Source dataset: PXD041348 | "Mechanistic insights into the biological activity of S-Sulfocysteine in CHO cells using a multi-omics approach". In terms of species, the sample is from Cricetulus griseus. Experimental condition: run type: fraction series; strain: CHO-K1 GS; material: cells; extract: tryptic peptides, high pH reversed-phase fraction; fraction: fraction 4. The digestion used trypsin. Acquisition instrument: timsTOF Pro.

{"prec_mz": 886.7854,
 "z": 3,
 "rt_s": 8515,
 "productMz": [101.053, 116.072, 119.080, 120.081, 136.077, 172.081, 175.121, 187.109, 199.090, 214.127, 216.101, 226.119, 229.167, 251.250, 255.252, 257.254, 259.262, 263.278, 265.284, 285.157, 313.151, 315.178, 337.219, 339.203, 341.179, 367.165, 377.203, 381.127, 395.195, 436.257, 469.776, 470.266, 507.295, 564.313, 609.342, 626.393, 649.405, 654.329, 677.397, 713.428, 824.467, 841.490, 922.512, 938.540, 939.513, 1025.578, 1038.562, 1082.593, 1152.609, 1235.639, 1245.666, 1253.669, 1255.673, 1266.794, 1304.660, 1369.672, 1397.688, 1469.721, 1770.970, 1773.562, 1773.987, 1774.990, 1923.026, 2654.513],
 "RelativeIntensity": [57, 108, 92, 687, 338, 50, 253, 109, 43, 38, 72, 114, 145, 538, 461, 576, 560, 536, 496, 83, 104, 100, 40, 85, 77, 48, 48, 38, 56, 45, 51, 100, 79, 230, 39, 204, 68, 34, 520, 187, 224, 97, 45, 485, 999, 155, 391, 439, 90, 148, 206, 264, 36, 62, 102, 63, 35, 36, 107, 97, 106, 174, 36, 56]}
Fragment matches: 175.121 y1; 626.393 y5; 713.428 y6; 841.490 y7; 938.540 y8; 469.776 y8²⁺; 1025.578 y9; 1082.593 y10; 1245.666 y11; 436.257 b1; 507.295 b2; 564.313 b3; 677.397 b4; 824.467 b5; 1038.562 b7; 1152.609 b8; 1253.669 b9; 1235.639 b9-H2O; 649.405 a4; 226.119 PQ internal; 313.151 SPQ internal; 339.203 PQL internal; 120.081 immonium F; 136.077 immonium Y
Candidate peptides:
* (tmtpro)-MAGIFDVNTC(cam)YGSPQSPQLIR | 99%
Calculated monoisotopic mass: 2657.3266 Da
Precursor mass error: +2.9 ppm
Matched intensity: 46%
Protein match: Nucleoporin NDC1 (Ndc1, A0A8C2N207)
Species: Cricetulus griseus
Measured neutral mass: 2657.334 Da